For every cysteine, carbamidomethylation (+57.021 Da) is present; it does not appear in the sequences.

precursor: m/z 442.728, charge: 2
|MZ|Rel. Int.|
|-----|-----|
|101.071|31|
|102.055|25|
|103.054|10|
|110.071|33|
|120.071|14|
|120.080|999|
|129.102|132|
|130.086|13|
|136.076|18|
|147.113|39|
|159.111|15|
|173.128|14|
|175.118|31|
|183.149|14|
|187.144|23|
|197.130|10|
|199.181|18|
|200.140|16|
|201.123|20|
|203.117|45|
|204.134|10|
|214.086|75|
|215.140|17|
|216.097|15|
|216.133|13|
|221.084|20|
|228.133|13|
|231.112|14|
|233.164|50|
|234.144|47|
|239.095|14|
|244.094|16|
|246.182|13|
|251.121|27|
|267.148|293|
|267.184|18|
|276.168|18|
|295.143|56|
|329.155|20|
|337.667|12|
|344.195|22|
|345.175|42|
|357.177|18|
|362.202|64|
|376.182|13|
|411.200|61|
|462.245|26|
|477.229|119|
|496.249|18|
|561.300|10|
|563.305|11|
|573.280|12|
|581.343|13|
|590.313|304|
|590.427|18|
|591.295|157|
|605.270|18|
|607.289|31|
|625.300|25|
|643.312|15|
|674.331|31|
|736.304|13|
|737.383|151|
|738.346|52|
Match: FFLDQSK 0.99
PTMs: none | Molecular formula: C42H61N9O12 | Share of listed intensity explained: 69% | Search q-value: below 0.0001
Annotated peaks: imm Q (101.071) | imm F (120.080) | y1-H2O (129.102) | y1-NH3 (130.086) | y1 (147.113) | internal-QS (216.097) | y2-H2O (216.133) | y2 (234.144) | internal-DQ (244.094) | a2 (267.148) | b2 (295.143) | y3-H2O (344.195) | y3-NH3 (345.175) | internal-LDQ (357.177) | y3 (362.202) | y4 (477.229) | y5 (590.313) | y6 (737.383) | b6 (738.346)

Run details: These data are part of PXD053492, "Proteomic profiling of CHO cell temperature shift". Organism of origin: Cricetulus griseus. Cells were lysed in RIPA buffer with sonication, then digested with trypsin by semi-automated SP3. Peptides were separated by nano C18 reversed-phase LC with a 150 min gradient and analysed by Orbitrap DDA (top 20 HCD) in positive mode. Sample conditions: strain: CHO-K1 (monoclonal antibody producing); material: cells; medium: SFM-II; treatment: temperature shift to 31 °C. The peptides come from proteins digested with trypsin. Recorded with HCD fragmentation (instrument: Orbitrap Eclipse).